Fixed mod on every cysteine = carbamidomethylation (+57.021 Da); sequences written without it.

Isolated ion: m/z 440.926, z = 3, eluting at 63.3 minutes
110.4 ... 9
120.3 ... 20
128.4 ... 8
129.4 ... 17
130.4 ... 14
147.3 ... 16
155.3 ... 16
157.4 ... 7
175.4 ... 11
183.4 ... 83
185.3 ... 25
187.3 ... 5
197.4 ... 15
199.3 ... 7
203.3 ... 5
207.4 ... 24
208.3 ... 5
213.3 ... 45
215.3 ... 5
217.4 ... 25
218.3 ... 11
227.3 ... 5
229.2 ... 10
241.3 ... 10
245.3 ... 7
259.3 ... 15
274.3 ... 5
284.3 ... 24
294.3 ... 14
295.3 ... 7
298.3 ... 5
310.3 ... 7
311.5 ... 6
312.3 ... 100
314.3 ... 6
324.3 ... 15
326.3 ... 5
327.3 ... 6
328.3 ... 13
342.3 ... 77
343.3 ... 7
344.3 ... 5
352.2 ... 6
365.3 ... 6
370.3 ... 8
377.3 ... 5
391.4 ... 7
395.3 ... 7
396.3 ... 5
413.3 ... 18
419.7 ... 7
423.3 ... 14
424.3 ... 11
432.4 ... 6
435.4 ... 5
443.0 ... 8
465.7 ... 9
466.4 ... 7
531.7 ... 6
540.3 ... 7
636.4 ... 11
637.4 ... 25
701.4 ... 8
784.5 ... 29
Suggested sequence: QIQLHVDNILK - fairly confident
Chemical formula: C59H101N17O17 | Monoisotopic mass: 1319.7561 Da | Explained intensity: 13% | Bond coverage: 3 of 10 | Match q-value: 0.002 | Taxon: Salmonella phage | Neutral mass: 1319.756 Da
Matched peaks: 147.3 [y1]; 342.3 [a3]; 352.2 [b3-H2O]; 370.3 [b3]; 465.7 [b8-H2O++]; 540.3 [y9++]

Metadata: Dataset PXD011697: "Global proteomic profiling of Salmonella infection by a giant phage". Species: Salmonella phage SPN3US. The study asks whether mass spectrometry can characterise the proteome of the giant Salmonella phage SPN3US during liquid infection of Salmonella Typhimurium. Cultures were infected with phage or mock-infected with buffer and sampled at several time points after infection. Whole-cell proteins were separated by SDS-PAGE and each lane was cut into slices for LC-MS/MS. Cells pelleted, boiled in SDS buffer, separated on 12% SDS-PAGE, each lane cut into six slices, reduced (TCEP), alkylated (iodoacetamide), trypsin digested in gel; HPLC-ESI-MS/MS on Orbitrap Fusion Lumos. Sample details: material: cells; medium: M9CA medium with glucose. Protease: trypsin. The measurements were made on Orbitrap Fusion Lumos. Expect fragment mass errors of up to 0.5 m/z.